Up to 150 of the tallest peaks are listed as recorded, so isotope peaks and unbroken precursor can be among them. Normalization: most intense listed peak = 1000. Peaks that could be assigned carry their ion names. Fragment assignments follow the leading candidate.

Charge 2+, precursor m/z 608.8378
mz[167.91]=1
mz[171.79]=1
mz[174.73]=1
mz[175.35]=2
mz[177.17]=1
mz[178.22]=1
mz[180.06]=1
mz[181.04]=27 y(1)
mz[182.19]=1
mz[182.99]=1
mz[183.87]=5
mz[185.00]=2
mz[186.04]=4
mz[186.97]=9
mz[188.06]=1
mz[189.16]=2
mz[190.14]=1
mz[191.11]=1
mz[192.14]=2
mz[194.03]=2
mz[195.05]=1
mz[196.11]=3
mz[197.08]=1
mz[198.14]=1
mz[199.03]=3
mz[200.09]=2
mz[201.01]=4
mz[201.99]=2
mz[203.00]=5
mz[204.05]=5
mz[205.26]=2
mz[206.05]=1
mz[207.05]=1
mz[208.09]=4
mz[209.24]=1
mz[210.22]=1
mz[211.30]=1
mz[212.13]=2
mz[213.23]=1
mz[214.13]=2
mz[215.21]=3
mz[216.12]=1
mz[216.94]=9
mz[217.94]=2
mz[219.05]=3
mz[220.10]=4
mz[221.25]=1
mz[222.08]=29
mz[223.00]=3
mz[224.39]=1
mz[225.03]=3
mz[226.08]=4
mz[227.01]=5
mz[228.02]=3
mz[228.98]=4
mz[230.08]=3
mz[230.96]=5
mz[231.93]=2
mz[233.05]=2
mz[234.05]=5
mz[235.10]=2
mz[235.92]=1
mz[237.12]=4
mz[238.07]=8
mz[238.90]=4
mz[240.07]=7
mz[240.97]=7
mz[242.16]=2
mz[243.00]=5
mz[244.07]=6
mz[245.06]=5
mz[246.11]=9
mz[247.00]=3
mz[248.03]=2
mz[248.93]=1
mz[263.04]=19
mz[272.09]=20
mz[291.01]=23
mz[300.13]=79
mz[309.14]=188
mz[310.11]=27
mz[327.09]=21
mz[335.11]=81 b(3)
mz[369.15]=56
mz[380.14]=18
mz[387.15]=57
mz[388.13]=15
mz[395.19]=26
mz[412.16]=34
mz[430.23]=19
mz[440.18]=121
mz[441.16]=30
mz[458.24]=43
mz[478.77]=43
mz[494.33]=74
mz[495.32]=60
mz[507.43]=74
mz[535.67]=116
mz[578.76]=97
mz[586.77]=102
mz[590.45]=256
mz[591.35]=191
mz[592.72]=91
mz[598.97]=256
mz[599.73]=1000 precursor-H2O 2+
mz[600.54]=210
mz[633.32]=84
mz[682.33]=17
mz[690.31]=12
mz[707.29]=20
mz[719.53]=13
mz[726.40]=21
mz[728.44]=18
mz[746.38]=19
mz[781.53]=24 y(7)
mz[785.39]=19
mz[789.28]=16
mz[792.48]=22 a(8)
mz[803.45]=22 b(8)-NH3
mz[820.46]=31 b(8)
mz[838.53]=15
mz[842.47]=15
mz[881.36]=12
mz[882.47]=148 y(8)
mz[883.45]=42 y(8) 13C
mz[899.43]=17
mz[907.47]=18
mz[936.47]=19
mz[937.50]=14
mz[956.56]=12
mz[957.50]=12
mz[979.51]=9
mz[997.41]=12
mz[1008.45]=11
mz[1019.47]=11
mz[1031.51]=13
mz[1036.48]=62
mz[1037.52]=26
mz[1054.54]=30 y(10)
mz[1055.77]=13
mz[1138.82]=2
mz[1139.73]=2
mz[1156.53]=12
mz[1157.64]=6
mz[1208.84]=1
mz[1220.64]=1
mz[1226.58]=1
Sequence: R[Label:13C(6)]GDTVATLSER[Label:13C(6)] - 0.99
Chemical formula: C36[13C]12H85N17O19; Share of listed intensity explained: 31%; Backbone bonds with an ion: 5 of 10; Protein match: Trifunctional purine biosynthetic protein adenosine-3 (GART, P22102); Species: Homo sapiens; Observed mass: 1215.661 Da; Residues the ladder does not order: G2-D3, V5-L8, S9-E10

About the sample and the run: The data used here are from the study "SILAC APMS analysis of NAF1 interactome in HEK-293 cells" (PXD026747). Species sampled: Homo sapiens. Sample details: strain: Flp-In T-REx 293; material: cells; time: 3 h induction. Digestion protease: trypsin. These spectra were measured on LTQ Orbitrap Elite. Low-resolution MS/MS; allow 0.5 m/z on fragment masses.